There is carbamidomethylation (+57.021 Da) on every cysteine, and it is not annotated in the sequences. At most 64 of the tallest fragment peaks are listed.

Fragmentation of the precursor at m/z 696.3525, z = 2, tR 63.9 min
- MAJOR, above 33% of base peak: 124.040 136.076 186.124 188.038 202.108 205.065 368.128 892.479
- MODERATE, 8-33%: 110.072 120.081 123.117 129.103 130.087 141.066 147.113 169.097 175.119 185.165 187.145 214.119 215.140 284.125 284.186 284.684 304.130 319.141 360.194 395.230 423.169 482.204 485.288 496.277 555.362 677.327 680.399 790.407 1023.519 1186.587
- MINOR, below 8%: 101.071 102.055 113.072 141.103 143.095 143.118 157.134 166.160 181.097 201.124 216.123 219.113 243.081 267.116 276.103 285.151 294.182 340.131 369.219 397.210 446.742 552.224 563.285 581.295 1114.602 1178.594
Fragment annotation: 147.113 y(1); 563.285 y(4); 677.327 y(5); 790.407 y(6); 1178.594 y(10); 214.119 b(2); 285.151 b(3); 129.103 y(1)-H2O; 130.087 y(1)-NH3; 186.124 a(2); 102.055 immonium E
Proposed sequence: NVAGM[+15.9949]IINWTEK
Est. probability: 0.90
Mods: oxidation on M5 | Molecular formula: C61H98N16O19S | Monoisotopic mass: 1390.6915 Da | Intensity explained: 17% | Residues the ladder does not order: N1-V2, G4-I6, W9-E11
Probably mixed in: GM[+15.9949]YMPDAITTFK/2 at m/z 695.82, with 205.065 b(2); 294.182 y(2); 368.128 b(3); 395.230 y(3); 496.277 y(4); 680.399 y(6); 892.479 y(8); 1023.519 y(9); 1186.587 y(10)

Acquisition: The digest was prepared with trypsin. MS/MS on Q Exactive HF-X, fragmentation by HCD.